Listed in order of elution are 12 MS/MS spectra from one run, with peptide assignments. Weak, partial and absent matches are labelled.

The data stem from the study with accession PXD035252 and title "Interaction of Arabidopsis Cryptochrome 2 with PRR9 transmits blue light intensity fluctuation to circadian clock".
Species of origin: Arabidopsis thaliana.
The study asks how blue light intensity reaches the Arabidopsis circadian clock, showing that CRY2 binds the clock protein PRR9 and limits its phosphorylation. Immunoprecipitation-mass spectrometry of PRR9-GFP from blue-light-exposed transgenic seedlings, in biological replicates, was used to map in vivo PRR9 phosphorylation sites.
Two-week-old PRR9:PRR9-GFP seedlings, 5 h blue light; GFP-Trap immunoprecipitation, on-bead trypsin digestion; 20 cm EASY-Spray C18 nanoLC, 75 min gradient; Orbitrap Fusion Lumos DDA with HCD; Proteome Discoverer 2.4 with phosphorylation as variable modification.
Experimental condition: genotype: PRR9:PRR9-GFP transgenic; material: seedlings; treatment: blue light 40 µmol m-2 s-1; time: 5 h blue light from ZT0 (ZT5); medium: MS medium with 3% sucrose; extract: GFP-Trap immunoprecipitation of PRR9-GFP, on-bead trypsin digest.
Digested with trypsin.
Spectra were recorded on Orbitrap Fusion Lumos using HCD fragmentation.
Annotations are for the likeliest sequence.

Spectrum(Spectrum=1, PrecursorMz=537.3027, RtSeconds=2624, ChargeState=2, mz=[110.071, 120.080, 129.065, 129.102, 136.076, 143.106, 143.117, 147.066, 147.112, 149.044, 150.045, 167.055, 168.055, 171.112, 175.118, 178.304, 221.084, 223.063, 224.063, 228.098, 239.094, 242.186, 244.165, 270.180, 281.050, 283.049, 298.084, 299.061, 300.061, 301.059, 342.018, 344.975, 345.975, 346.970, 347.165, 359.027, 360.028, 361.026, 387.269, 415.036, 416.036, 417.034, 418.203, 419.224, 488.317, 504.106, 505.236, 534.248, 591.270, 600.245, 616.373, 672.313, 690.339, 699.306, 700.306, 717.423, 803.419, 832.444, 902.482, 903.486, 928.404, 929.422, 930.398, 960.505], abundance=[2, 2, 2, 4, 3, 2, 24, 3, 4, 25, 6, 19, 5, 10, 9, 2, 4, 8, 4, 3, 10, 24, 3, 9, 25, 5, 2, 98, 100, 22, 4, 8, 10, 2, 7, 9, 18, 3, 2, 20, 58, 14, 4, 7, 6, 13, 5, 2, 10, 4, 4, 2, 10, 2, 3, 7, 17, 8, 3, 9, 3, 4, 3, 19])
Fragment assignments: 175.118 y1 +R | 387.269 y3 +LV | 488.317 y4 +T | 616.373 y5 +Q | 717.423 y6 +T | 832.444 y7 +D | 903.486 y8 +A | 960.505 y9 +G | 171.112 b2 +LG | 143.117 a2
Hits: {"LGADTQTLVR": 0.90}
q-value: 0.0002
Neutral mass: 1072.591 Da

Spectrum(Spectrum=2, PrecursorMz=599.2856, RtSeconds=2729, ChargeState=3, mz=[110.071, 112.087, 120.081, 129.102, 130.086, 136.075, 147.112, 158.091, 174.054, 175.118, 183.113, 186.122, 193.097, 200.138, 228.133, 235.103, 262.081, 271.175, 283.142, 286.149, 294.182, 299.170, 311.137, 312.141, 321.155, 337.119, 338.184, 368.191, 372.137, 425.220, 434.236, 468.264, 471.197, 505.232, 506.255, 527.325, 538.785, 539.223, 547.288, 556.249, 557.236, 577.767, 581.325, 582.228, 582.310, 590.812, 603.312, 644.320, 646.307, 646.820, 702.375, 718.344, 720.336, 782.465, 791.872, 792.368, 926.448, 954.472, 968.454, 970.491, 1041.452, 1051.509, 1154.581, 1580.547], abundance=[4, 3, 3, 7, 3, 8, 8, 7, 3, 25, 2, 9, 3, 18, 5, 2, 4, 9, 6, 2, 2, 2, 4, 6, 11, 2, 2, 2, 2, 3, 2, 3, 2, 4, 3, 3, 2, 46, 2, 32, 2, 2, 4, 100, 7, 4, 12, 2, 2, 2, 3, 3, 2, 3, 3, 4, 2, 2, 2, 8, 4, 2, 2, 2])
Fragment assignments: 175.118 y1 +R | 603.312 y6 | 718.344 y7 +D | 926.448 y9 +AH | 1041.452 y10 +D | 577.767 y11++ +L | 646.307 y12++ +H | 791.872 y15++ +SGF | 505.232 b5 | 158.091 y1-NH3 | 283.142 b3-H2O | 186.122 a2 | 110.071 immonium H | 112.087 immonium R-NH3 | 120.081 immonium F | 792.368 y15++ isotope
Hits: {"NVSGFHLDAHDQVSGGR": 0.90}
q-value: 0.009
Neutral mass: 1794.835 Da

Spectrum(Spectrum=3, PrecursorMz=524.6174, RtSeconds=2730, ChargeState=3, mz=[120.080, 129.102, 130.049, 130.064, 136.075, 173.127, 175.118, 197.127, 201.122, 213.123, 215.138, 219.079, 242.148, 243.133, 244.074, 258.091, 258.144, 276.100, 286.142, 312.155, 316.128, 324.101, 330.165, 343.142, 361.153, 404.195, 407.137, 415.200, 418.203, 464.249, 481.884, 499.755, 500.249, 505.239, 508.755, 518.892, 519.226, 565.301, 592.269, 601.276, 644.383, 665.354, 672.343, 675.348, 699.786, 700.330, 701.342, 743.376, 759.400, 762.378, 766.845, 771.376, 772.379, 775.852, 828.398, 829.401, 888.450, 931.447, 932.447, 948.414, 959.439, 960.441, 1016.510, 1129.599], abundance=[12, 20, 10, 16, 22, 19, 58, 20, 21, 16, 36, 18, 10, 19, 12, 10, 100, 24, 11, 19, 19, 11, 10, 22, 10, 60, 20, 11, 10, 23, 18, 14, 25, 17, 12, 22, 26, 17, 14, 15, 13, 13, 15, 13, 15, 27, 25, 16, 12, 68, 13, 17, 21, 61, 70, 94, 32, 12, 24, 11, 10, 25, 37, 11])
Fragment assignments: 175.118 y1 +R | 644.383 y5 | 759.400 y6 +D | 888.450 y7 +E | 1016.510 y8 +Q | 508.755 y8++ | 1129.599 y9 +I | 565.301 y9++ | 665.354 y11++ +SL | 243.133 b2 +IE | 330.165 b3 +S | 499.755 y8-H2O++ | 500.249 y8-NH3++ | 312.155 b3-H2O | 215.138 a2
Hits: {"IESLIQEDQNVKR": 0.99}
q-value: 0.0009
Neutral mass: 1570.830 Da

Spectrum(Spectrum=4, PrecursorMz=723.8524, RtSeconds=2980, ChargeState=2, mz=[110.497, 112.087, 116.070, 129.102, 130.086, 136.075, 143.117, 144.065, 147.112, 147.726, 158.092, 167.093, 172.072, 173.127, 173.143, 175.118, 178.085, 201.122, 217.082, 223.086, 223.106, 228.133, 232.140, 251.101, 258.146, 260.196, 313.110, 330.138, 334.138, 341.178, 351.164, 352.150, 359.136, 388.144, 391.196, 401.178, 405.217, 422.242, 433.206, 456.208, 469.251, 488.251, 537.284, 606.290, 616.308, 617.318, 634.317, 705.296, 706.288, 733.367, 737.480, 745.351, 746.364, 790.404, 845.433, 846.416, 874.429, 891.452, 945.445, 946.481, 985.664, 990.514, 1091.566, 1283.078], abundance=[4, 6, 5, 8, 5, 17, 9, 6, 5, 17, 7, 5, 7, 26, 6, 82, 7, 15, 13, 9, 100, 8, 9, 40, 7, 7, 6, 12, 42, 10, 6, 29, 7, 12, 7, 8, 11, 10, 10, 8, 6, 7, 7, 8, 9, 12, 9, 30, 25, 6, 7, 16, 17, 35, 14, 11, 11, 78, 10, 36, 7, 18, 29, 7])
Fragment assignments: 147.112 y1 +K | 260.196 y2 +L | 617.318 y5 +NNE | 746.364 y6 +E | 845.433 y7 +V | 946.481 y8 +T | 217.082 b2 +DT | 388.144 b4 +NG | 129.102 y1-H2O | 130.086 y1-NH3 | 313.110 b3-H2O
Hits: {"DTNGLTVENNELK": 0.90}
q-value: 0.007
Neutral mass: 1445.690 Da

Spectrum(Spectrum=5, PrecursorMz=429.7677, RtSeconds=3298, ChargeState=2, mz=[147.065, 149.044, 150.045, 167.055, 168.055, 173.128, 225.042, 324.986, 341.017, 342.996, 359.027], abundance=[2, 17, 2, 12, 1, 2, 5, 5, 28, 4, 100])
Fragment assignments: 173.128 a2
Hits: {"TVVDIIAK": 0.60, "another sequence or form": 0.40}
Neutral mass: 857.521 Da

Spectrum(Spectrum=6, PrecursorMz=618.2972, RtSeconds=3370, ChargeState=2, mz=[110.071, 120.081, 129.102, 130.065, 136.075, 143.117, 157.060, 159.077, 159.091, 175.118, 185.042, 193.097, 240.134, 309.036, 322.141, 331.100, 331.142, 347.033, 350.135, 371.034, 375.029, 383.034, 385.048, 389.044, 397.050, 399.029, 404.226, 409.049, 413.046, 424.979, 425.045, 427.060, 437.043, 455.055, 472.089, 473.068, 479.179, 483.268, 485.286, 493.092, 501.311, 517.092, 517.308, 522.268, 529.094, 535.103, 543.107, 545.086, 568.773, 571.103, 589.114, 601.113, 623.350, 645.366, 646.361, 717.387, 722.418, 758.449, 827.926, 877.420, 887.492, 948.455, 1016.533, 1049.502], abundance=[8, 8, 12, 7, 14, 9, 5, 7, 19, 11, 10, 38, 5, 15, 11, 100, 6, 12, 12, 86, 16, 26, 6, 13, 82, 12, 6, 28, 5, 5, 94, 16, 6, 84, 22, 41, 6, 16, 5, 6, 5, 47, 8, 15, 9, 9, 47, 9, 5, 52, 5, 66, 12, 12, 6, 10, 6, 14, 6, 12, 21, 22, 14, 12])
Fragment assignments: 175.118 y1 +R | 501.311 y4 +VLN | 717.387 y6 +SE | 877.420 y7 +C(cam) | 948.455 y8 +A | 1049.502 y9 +T | 159.091 immonium W
Hits: {"WTAC(cam)SEVLNR": 0.90}
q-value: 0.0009
Neutral mass: 1234.580 Da

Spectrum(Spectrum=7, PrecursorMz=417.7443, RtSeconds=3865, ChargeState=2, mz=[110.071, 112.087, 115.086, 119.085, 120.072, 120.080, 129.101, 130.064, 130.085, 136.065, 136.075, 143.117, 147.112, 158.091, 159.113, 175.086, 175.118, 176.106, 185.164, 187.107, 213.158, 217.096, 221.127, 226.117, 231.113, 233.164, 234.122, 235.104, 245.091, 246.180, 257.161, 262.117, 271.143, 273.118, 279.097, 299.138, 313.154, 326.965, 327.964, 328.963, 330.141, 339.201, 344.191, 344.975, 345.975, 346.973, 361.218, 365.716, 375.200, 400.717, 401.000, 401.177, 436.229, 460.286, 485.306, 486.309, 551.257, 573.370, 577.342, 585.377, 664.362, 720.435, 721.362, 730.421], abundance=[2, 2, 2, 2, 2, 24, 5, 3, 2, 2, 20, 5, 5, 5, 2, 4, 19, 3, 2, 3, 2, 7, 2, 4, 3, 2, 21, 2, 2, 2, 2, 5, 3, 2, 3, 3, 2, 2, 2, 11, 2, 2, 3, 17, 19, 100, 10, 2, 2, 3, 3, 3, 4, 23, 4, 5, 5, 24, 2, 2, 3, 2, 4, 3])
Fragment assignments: 175.118 y1 +R | 361.218 y3 +SV | 460.286 y4 +V | 573.370 y5 +L | 720.435 y6 +F | 262.117 b2 +NF | 375.200 b3 +L | 158.091 y1-NH3 | 257.161 y2-NH3 | 344.191 y3-NH3 | 245.091 b2-NH3 | 234.122 a2 | 112.087 immonium R-NH3 | 120.080 immonium F
Hits: {"NFLVSVR": 0.98}
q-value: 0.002
Neutral mass: 833.474 Da

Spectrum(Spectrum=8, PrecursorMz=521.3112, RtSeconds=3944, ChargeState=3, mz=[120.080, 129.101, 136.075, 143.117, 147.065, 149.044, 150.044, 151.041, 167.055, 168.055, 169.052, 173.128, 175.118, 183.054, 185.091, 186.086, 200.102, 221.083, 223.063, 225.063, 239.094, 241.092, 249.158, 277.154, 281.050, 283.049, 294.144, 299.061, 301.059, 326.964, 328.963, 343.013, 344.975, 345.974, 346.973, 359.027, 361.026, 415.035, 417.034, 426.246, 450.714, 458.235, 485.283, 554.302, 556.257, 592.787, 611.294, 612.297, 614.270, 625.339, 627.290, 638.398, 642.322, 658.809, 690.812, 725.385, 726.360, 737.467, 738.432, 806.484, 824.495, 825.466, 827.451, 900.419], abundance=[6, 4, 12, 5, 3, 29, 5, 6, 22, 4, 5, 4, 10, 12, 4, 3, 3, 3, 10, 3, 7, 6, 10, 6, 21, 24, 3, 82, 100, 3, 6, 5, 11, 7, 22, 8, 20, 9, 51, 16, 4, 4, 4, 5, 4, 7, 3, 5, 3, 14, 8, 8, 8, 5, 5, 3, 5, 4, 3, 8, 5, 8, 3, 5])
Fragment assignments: 175.118 y1 +R | 426.246 y4 +PGP | 554.302 y5 +Q | 625.339 y6 +A | 738.432 y7 +I | 825.466 y8 +S | 638.398 b6 | 737.467 b7 +V | 824.495 b8 +S | 806.484 b8-H2O
Hits: {"IRIPTGVSIAQPGPR": 0.90}
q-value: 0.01
Neutral mass: 1560.912 Da

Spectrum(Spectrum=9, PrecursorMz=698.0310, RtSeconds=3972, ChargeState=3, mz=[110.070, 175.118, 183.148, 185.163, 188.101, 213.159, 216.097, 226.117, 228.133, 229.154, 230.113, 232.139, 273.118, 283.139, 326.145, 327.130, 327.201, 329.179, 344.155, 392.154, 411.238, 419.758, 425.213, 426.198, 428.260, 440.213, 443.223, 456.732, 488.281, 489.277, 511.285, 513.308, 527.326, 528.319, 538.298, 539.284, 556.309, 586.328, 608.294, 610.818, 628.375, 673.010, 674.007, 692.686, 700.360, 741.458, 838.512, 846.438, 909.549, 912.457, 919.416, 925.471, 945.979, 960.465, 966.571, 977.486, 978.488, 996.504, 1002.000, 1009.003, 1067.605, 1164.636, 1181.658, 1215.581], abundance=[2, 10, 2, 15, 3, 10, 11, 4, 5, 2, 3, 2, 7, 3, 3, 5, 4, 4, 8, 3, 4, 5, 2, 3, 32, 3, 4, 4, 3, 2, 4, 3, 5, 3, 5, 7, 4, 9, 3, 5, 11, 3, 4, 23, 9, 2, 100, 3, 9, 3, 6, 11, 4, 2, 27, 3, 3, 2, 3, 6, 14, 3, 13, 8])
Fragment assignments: 175.118 y1 +R | 488.281 y4 +EIA | 700.360 y6 +PD | 925.471 y8 +PQ | 996.504 y9 +A | 912.457 b8 | 456.732 b8++ | 978.488 y9-H2O | 230.113 a3 | 110.070 immonium H
Hits: {"EAGIKFEHLAAPQPDEIAR": 0.90}
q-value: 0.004
Neutral mass: 2091.071 Da
Apparently also in the isolation window: VLNTGAPITVPVGR/2 at m/z 697.41, with 213.159 b2 | 232.139 y2 | 327.201 b3 | 428.260 y4 | 527.326 y5 | 556.309 b6 | 628.375 y6 | 741.458 y7 | 838.512 y8 | 909.549 y9 | 966.571 y10 | 1181.658 y12

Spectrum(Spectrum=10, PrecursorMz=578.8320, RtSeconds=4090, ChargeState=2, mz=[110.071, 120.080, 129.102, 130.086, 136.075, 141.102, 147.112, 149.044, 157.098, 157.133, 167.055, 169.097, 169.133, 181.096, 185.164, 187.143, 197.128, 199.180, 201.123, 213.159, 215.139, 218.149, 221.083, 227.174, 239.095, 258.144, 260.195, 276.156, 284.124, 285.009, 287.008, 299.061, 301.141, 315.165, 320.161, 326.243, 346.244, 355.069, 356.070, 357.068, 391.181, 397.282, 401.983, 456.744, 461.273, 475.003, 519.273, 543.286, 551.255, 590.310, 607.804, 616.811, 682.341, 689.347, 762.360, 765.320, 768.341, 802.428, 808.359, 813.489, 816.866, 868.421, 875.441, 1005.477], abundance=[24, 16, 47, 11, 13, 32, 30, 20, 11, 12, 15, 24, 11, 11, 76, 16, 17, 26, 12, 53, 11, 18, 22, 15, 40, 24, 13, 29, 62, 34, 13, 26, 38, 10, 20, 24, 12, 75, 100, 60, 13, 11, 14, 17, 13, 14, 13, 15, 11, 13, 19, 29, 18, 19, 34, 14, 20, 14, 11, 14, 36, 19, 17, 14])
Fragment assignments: 147.112 y1 +K | 218.149 y2 +A | 689.347 y6 | 802.428 y7 +I | 227.174 b2 +LL | 129.102 y1-H2O | 130.086 y1-NH3 | 201.123 y2-NH3 | 315.165 y3-H2O | 456.744 y8-H2O++ | 199.180 a2
Hits: {"LLQIEINDAK": 0.90}
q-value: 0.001
Neutral mass: 1155.649 Da
Apparently also in the isolation window: VILAPADPSDEAQHWYKDEK/4 at m/z 578.79, with 213.159 b2 | 276.156 y2 | 326.243 b3 | 391.181 y3 | 397.282 b4 | 519.273 y4 | 682.341 y5 | 868.421 y6 | 1005.477 y7

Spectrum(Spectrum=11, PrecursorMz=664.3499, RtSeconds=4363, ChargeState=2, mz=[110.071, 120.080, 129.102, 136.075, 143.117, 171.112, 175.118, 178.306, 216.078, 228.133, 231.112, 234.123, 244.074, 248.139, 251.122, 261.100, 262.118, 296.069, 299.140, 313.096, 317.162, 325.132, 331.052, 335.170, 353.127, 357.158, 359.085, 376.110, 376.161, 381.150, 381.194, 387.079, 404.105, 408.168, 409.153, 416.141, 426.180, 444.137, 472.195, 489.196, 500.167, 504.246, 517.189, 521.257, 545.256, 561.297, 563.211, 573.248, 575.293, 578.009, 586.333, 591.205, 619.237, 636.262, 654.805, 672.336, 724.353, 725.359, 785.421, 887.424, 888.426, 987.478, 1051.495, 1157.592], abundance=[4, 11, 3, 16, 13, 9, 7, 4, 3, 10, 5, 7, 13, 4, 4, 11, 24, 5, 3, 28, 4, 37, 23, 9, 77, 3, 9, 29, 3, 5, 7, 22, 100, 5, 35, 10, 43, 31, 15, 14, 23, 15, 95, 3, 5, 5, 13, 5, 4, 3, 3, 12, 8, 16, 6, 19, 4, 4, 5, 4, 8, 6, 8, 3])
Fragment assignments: 504.246 y4 | 672.336 y6 +PA | 785.421 y7 +I | 987.478 y9 +SD | 1157.592 y11 +GL | 171.112 b2 +AV | 228.133 b3 +G | 129.102 y1-H2O | 143.117 a2
Hits: {"AVGLSDIPAPMEK": 0.90}
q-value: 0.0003
Neutral mass: 1326.685 Da

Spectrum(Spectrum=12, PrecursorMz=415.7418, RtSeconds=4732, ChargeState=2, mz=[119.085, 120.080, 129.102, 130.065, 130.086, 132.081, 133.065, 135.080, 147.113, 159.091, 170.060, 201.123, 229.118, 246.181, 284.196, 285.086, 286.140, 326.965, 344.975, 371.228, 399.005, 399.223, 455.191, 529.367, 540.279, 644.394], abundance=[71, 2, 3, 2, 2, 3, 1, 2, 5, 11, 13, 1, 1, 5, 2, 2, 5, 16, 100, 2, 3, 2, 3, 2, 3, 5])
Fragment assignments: 147.113 y1 +K | 246.181 y2 +V | 529.367 y5 +LGI | 644.394 y6 +D | 129.102 y1-H2O | 130.086 y1-NH3 | 159.091 immonium W
Hits: {"WDLGIVK": 0.90}
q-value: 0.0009
Neutral mass: 829.469 Da